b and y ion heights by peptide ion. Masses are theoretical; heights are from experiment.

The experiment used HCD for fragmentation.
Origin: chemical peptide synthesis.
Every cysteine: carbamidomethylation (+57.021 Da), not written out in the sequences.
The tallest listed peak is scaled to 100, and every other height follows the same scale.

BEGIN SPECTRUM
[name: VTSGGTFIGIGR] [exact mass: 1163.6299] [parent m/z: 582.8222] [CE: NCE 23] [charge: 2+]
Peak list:
201.123:44 = b2
232.140:16 = y2
345.177:3 = b4
345.224:3 = y3
402.198:2 = b5
402.246:29 = y4
482.764:20 = y10(2+)
503.246:4 = b6
515.330:12 = y5
533.288:36 = y11(2+)
650.314:4 = b7
662.398:20 = y6
763.446:11 = y7
820.468:15 = y8
877.489:29 = y9
933.504:5 = b10
964.521:100 = y10
1065.569:10 = y11
END SPECTRUM

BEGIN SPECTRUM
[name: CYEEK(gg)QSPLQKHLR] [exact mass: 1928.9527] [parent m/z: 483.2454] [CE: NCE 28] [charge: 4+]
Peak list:
175.119:8 = y1
213.135:6 = y3(2+)
277.182:2 = y4(2+)
288.203:7 = y2
297.856:9 = y7(3+)
324.101:17 = b2
326.866:3 = y8(3+)
341.211:2 = y5(2+)
397.753:7 = y6(2+)
412.666:9 = b5(2+)
425.262:25 = y3
446.280:97 = y7(2+)
450.265:7 = y10(3+)
453.144:17 = b3
476.695:5 = b6(2+)
489.796:100 = y8(2+)
493.279:3 = y11(3+)
520.211:4 = b7(2+)
553.357:16 = y4
553.825:32 = y9(2+)
582.186:16 = b4
590.648:6 = y13(3+)
674.894:4 = y10(2+)
681.415:18 = y5
739.415:3 = y11(2+)
794.500:7 = y6
824.324:5 = b5
891.552:6 = y7
END SPECTRUM

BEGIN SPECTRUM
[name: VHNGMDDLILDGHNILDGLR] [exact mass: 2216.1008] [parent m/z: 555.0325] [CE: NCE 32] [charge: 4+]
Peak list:
175.119:7 = y1
237.135:10 = b2
327.637:2 = b6(2+)
345.224:33 = y3
351.178:4 = b3
385.150:7 = b7(2+)
408.199:3 = b4
441.692:4 = b8(2+)
460.251:18 = y4
469.264:17 = y8(2+)
497.775:22 = y9(2+)
539.240:6 = b5
555.289:64 = y10(2+)
573.336:22 = y5
611.831:100 = y11(2+)
654.266:5 = b6
668.373:36 = y12(2+)
686.420:13 = y6
724.915:2 = y13(2+)
766.352:4 = b14(2+)
769.293:50 = b7
782.428:1 = y14(2+)
800.462:26 = y7
879.436:2 = b16(2+)
882.377:45 = b8
937.521:2 = y8
994.543:3 = y9
995.461:7 = b9
1109.570:4 = y10
END SPECTRUM